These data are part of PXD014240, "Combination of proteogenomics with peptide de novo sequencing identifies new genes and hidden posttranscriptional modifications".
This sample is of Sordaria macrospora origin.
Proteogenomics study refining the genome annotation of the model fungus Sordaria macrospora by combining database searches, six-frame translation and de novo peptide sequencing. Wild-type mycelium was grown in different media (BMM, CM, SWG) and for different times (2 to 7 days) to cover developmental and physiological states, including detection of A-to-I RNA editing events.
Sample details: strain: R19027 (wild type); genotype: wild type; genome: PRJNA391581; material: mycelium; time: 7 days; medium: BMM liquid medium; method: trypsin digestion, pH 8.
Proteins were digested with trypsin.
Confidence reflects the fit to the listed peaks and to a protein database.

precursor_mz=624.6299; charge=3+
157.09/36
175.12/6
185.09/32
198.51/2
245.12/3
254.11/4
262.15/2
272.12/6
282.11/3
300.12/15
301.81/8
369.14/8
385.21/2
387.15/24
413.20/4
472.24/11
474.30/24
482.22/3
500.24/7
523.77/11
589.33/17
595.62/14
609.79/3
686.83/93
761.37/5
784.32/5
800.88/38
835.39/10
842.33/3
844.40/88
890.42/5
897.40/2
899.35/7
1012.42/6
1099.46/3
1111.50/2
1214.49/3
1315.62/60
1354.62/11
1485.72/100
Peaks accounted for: y14 1485.72, y13²⁺ 686.83, y16²⁺ 844.40, y12 1315.62, y15²⁺ 800.88, b2 185.09, b4 387.15, y4 474.30, y5 589.33, int PSD 300.12, y17³⁺ 595.62, y9²⁺ 523.77, a5 472.24, y13-H2O 1354.62, y16-H2O²⁺ 835.39, b4-H2O 369.14, b5 500.24, y1 175.12, b3 272.12, y7 761.37, y8 890.42, int PSDL 413.20, b3-H2O 254.11, b5-H2O 482.22, y2-NH3 245.12, int PSD-H2O 282.11, y11²⁺ 609.79, b11 1111.50, y2 262.15
Putative peptide: SPSDLGPGDREGDDVISR [confident]
Formula: C75H122N24O32
Monoisotopic mass: 1870.8657 Da
Mass error: +1.2 ppm
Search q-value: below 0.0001
Species: Sordaria macrospora
Precursor neutral mass: 1870.868 Da
Order not fixed by the main ion series: G8-D9, G12-D13, V15-I16